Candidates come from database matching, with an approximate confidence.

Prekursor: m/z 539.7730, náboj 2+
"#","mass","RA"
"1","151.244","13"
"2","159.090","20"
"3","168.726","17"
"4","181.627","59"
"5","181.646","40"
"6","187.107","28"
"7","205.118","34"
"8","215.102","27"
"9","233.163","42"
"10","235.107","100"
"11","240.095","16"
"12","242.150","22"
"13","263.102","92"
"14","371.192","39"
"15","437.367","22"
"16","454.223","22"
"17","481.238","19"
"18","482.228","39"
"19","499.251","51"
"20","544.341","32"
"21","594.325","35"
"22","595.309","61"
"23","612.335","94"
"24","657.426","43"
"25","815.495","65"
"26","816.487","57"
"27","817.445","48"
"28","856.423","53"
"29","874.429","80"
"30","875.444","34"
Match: QLEQLFDVS
Posterior probability: 0.99
Modified residues: none
Chemical formula: C48H75N11O17
Monoisotopic mass: 1077.5342 Da
Precursor mass error: -2.6 ppm
Share of listed intensity explained: 59%
Cleavages seen: 5 of 8
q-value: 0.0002
Taxon: Saccharomyces cerevisiae
Peaks accounted for:
m/z 205.118: y2 +VS
m/z 242.150: b2 +QL
m/z 371.192: b3 +E
m/z 499.251: b4 +Q
m/z 612.335: b5 +L
m/z 874.429: b7 +FD
m/z 187.107: y2-18
m/z 481.238: b4-18
m/z 482.228: b4-17
m/z 594.325: b5-18
m/z 595.309: b5-17
m/z 856.423: b7-18
m/z 215.102: int. DV
m/z 235.107: int. FD-28
m/z 263.102: int. FD

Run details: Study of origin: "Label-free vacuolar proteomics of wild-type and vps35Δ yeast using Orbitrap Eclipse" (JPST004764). The sample is from Saccharomyces cerevisiae. The sample: strain: BY4741; material: isolated vacuoles; genotype: wild type; time: stationary phase. Digestion: trypsin. Instrument: Orbitrap Eclipse; fragmentation: HCD.